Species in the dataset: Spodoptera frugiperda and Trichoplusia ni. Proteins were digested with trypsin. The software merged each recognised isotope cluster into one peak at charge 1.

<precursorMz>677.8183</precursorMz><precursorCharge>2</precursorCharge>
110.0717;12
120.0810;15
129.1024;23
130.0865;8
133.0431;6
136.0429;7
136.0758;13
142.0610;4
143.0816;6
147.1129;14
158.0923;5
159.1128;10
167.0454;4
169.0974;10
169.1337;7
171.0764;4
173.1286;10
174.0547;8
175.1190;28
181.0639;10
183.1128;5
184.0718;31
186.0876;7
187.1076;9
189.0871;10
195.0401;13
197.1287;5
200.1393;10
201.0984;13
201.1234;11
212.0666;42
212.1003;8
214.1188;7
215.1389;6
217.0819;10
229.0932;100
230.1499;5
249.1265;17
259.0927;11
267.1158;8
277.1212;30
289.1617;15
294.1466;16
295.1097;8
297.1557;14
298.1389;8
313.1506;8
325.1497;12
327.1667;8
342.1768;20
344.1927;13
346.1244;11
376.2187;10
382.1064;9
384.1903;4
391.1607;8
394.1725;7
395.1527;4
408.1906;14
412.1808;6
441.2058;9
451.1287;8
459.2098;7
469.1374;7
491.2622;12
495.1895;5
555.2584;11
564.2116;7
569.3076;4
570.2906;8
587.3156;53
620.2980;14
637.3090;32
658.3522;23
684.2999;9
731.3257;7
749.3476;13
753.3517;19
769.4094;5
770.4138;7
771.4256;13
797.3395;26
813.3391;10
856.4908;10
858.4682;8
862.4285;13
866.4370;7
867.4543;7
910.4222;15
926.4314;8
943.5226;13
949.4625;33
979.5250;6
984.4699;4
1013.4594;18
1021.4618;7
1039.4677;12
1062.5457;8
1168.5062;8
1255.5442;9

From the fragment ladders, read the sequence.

Since the precursor at m/z 677.8183 has charge 2+, its neutral mass is 1353.622 Da.

The y series is read from the C-terminus and starts from water plus a proton (19.018):
y1 147.1129: +128.0951 = K
y2 294.1466: +147.0337 = M(+15.99)
y3 408.1906: +114.0440 = N
y4 555.2584: +147.0678 = F
y5 684.2999: +129.0415 = E
y6 813.3391: +129.0392 = E
y7 926.4314: +113.0923 = L/I
y8 1013.4594: +87.0280 = S
From the last y ion up to MH+: 341.17 = a gap, left open

b ladder (N-terminus first), start = proton (1.007):
b2 229.0932: +228.0859 = a gap, perhaps M + P, or N + N
b3 342.1768: +113.0836 = L/I

Reading, N- to C-terminus: <228.0859>LSLEEFNM(ox)K (unresolved stretches are given as masses). Any L could be I.

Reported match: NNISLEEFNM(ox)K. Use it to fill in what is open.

NN accounts for the 228.0859 gap (calc. 228.086).
Whole peptide: calculated 1353.623 Da, measured 1353.622.

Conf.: very high
Interpreted peaks: immonium F 120.0810 | y1-H2O+ 129.1024 | y1-NH3+ 130.0865 | y1+ 147.1129 | a2+ 201.0984 | b2-NH3+ 212.0666 | b2+ 229.0932 | y2-CH4SO+ 230.1499 | y2-NH3+ 277.1212 | y2+ 294.1466 | b3-NH3+ 325.1497 | b3+ 342.1768 | y3-CH4SO+ 344.1927 | y3-NH3+ 391.1607 | y3+ 408.1906 | b4-NH3+ 412.1808 | int SLEE 459.2098 | y4-CH4SO+ 491.2622 | y4+ 555.2584 | y5+ 684.2999 | y6-CH4SO+ 749.3476 | y6+ 813.3391 | y7-CH4SO+ 862.4285 | y7+ 926.4314 | y8-CH4SO+ 949.4625 | y8+ 1013.4594 | y9-CH4SO+ 1062.5457